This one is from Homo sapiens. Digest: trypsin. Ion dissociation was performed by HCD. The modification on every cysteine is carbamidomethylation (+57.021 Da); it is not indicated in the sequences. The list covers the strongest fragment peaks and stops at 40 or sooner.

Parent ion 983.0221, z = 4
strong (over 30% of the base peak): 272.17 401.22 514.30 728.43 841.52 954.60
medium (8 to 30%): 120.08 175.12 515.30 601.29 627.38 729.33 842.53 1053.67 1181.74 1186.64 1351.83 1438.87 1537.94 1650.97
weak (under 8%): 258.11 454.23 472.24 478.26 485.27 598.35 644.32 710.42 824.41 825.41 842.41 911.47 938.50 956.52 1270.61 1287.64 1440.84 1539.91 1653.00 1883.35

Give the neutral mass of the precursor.
3928.059 Da, calculated as (m/z − 1.00728) × 4.

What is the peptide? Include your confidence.
QETIEQLLSNMFEGEQSQSVIVSGIQVLLTLLEPR (confidence 99%)

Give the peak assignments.
120.08  F immonium
175.12  y1
258.11  b2
272.17  y2
401.22  y3
454.23  b4-H2O
472.24  b4
514.30  y4
601.29  b5
627.38  y5
710.42  y6-H2O
728.43  y6
824.41  b7-H2O
825.41  b7-NH3
841.52  y7
938.50  b8-NH3
954.60  y8
1053.67  y9
1181.74  y10
1270.61  b11-NH3
1287.64  b11
1351.83  y12
1438.87  y13
1537.94  y14

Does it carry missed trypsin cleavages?
None were missed.